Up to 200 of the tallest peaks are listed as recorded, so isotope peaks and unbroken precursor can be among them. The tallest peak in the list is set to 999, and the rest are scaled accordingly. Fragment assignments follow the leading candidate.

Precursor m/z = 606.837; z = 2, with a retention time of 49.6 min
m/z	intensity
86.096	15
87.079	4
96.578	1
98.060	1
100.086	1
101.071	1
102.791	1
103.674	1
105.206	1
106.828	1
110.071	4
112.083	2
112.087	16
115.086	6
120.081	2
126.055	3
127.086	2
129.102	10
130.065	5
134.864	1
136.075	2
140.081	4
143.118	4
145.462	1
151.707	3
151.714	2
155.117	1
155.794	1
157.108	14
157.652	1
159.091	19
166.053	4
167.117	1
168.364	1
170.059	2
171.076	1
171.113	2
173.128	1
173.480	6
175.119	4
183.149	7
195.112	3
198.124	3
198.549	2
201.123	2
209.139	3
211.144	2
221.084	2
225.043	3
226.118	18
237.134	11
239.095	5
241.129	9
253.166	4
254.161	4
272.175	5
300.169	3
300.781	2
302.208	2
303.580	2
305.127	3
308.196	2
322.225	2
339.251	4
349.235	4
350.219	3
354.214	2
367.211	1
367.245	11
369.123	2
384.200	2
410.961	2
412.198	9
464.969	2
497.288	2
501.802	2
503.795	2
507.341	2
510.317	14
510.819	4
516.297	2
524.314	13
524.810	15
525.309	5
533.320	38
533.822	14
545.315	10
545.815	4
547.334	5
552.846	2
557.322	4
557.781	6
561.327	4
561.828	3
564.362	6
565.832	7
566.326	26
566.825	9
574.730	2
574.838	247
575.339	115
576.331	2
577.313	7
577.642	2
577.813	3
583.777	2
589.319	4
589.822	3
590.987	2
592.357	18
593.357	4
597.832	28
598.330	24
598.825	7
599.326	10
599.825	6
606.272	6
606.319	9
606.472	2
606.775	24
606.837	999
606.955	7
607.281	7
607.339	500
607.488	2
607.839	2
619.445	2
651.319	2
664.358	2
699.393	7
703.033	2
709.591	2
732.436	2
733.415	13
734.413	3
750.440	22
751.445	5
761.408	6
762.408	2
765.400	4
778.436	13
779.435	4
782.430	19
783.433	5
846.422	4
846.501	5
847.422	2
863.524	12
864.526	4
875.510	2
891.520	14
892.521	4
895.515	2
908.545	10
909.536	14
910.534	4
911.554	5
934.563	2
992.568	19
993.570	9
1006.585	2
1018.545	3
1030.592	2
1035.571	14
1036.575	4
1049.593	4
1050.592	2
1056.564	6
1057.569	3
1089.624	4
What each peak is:
- 166.053: y1
- 846.422: y6
- 1056.564: y8
- 254.161: b2
- 367.245: b3
- 592.357: b5
- 778.436: b6
- 891.520: b7
- 524.314: b8 2+
- 305.127: y2-NH3
- 557.322: y4-CH4SO
- 782.430: y6-CH4SO
- 895.515: y7-CH4SO
- 992.568: y8-CH4SO
- 237.134: b2-NH3
- 349.235: b3-H2O
- 350.219: b3-NH3
- 761.408: b6-NH3
- 1030.592: b8-NH3
- 339.251: a3
- 564.362: a5
- 750.440: a6
- 863.524: a7
- 574.838: prec-CH4SO 2+
- 597.832: prec-H2O 2+
- 606.837: prec 2+
- 308.196: PIP internal
- 412.198: PQW internal
- 86.096: L/I immonium
- 101.071: Q immonium
- 112.087: R-NH3 immonium
- 159.091: W immonium
- 575.339: prec-CH4SO 2+ iso1
- 593.357: b5 iso1
- 598.330: prec-H2O 2+ iso1
- 607.339: prec 2+ iso1
- 607.839: prec 2+ iso2
- 751.445: a6 iso1
- 762.408: b6-NH3 iso1
- 779.435: b6 iso1
- 783.433: y6-CH4SO iso1
- 847.422: y6 iso1
- 864.526: a7 iso1
- 892.521: b7 iso1
- 993.570: y8-CH4SO iso1
- 1057.569: y8 iso1
First choice: RPIPQWIRM(ox) - 99%
Calculated mass: 1211.6597 Da
Explained intensity: 79%
Bonds covered: 7 of 8
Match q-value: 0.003
Residues the ladder does not order: P4-Q5

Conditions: The sample comes from Homo sapiens. The sample: run type: fraction series; strain: SK-N-MC expressing HLA-A*02:01; material: cells; health: Ewing sarcoma; treatment: interferon gamma; dose: 100 IU/mL; time: 24 h; extract: HLA class I peptides (bb7.2 immunoprecipitation); fraction: 6. The peptides went into the measurement without being digested by a protease. Instrument used: Orbitrap Fusion. Fragmentation used: HCD.